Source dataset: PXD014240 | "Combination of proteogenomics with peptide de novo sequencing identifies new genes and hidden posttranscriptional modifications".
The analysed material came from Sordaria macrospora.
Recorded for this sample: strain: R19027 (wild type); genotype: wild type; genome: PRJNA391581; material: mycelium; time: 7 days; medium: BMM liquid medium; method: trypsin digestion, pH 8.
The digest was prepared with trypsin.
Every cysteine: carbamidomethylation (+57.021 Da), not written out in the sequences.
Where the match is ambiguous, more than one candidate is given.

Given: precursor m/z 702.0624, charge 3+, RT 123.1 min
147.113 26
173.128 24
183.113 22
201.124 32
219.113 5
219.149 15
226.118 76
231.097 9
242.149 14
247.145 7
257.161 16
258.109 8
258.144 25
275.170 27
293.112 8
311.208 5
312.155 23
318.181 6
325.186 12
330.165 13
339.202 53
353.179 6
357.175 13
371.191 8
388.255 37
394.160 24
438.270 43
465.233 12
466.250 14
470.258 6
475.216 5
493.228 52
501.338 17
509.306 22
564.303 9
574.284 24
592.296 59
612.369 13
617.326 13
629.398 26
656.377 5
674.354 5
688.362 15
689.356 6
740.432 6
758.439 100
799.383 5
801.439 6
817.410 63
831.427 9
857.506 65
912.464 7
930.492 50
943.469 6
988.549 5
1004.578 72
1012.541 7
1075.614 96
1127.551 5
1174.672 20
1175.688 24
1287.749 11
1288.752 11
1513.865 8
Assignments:
147.113	y1 +K
275.170	y2 +Q
388.255	y3 +I
501.338	y4 +I
629.398	y5 +Q
758.439	y6 +E
857.506	y7 +V
1004.578	y8 +F
1075.614	y9 +A
1174.672	y10 +V
1287.749	y11 +I
201.124	b2 +VT
330.165	b3 +E
493.228	b4 +Y
592.296	b5 +V
689.356	b6 +P
817.410	b7 +Q
930.492	b8 +I
257.161	y2-H2O
258.144	y2-NH3
612.369	y5-NH3
740.432	y6-H2O
183.113	b2-H2O
312.155	b3-H2O
475.216	b4-H2O
574.284	b5-H2O
1012.541	b9-NH3
173.128	a2
465.233	a4
564.303	a5
219.113	internal AF
219.149	internal FV-CO
226.118	internal PQ
231.097	internal TE
242.149	internal QI
247.145	internal FV
258.109	internal EQ
293.112	internal EY
318.181	internal VAF
325.186	internal VPQ
339.202	internal PQI
353.179	internal EQI-H2O
357.175	internal VEQ
371.191	internal EQI
394.160	internal TEY
438.270	internal VPQI
470.258	internal VEQI
509.306	internal PQIVA
656.377	internal PQIVAF
1288.752	y11+i
Likeliest peptide: VTEYVPQIVAFVEQIIQK (firm)
Mods: none; Protein match: cysteine--tRNA ligase (SMACR_03362, A0A8S8ZV43); Location: 287-304; Neutral mass: 2103.165 Da